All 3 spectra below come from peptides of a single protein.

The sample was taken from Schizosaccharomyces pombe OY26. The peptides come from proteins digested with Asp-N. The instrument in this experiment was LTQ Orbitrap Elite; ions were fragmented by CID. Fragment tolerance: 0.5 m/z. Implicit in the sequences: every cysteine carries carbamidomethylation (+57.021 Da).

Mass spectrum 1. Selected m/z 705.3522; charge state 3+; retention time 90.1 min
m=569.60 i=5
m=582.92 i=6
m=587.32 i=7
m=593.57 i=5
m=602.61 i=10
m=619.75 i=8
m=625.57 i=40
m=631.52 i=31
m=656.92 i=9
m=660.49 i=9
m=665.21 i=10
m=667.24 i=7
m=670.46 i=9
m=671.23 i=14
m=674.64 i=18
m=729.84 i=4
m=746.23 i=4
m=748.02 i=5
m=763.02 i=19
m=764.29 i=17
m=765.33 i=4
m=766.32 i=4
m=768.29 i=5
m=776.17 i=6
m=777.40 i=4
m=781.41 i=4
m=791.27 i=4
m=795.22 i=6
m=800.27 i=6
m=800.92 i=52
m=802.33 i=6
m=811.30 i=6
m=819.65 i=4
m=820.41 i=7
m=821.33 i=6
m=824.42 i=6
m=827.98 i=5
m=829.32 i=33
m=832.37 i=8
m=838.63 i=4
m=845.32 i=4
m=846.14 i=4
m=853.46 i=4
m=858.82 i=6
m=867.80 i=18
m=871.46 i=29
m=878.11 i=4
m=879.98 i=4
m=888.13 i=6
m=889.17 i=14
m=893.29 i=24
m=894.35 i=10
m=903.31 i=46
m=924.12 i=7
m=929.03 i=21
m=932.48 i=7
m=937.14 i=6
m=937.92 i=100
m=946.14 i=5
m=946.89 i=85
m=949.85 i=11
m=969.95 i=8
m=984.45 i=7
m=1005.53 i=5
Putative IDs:
#1 DTLKESFERARSEALASFG	high, 99%
Matched peaks: y(8)+ = 781.41, y(14)++ = 764.29, y(15)++ = 829.32, y(16)++ = 893.29, y(17)++ = 949.85, b(5)+ = 587.32, b(15)++ = 867.80, b(16)++ = 903.31, b(16)+++ = 602.61, b(17)++ = 946.89, b(17)+++ = 631.52

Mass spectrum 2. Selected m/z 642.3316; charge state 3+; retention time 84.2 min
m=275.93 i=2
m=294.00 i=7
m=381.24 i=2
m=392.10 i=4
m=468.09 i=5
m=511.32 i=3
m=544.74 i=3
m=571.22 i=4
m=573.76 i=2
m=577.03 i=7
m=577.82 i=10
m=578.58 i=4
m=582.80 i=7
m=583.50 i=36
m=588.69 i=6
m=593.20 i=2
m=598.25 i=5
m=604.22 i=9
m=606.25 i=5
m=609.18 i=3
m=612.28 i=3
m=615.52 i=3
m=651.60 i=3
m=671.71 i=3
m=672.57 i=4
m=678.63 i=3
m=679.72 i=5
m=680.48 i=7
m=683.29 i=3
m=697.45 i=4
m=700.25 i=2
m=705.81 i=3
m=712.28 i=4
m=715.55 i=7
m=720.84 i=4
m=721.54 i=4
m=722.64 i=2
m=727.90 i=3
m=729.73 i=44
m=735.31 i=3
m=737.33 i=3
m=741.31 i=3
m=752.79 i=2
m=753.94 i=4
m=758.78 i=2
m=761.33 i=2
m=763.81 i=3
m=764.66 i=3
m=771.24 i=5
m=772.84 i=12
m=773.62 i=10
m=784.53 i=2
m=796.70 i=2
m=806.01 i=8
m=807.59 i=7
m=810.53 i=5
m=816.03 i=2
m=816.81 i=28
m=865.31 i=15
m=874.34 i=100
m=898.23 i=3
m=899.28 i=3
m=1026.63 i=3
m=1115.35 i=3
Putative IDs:
#1 DAIRKLLSEKFGVSSDC	high, 99%
Matched peaks: y(2)+ = 294.00, y(4)+ = 468.09, y(7)+ = 771.24, y(10)+ = 1115.35, y(13)++ = 735.31, y(16)+++ = 604.22, b(6)+ = 697.45, b(7)+ = 810.53, b(9)+ = 1026.63, b(10)++ = 577.82, b(13)++ = 729.73, b(14)++ = 772.84, b(15)++ = 816.81, b(16)++ = 874.34, b(16)-H2O++ or b(16)-NH3++ = 865.31

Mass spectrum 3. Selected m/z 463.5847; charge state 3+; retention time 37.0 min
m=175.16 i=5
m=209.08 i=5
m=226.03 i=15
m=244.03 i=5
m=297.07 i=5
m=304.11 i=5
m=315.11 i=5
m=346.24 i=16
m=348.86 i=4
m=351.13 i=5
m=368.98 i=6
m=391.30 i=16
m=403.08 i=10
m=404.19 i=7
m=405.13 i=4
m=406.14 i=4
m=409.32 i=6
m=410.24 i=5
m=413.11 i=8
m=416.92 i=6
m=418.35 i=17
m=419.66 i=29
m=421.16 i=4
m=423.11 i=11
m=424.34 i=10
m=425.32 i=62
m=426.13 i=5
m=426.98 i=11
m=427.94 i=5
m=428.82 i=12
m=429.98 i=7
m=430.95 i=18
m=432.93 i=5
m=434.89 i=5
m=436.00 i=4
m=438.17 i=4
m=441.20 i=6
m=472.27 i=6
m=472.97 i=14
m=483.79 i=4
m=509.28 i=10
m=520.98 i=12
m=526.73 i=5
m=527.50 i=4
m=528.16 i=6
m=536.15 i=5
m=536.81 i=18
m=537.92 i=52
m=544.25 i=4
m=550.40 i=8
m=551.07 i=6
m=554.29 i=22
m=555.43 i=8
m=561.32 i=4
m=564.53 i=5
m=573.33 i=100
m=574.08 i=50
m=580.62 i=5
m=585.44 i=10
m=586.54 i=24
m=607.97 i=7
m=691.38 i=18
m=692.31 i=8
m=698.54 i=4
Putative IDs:
#1 DKAGNVIHLHER	high, 99%
Matched peaks: y(1)+ = 175.16, y(2)+ = 304.11, y(3)+ = 441.20, y(4)+ = 554.29, y(5)+ = 691.38, y(5)++ = 346.24, y(6)++ = 403.08, y(8)++ = 509.28, y(9)++ = 537.92, y(10)++ = 573.33, y(11)+++ = 425.32, b(3)+ = 315.11, b(6)+ = 585.44, b(7)+ = 698.54, b(8)++ = 418.35, y(4)+ M+1 = 555.43, y(5)+ M+1 = 692.31

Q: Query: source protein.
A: Pyruvate carboxylase (pyr1, Q9UUE1).

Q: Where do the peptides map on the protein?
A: DTLKESFERARSEALASFG (209-227), DKAGNVIHLHER (250-261), DAIRKLLSEKFGVSSDC (993-1009).

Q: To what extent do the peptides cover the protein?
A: Coverage 4% (48/1185 residues).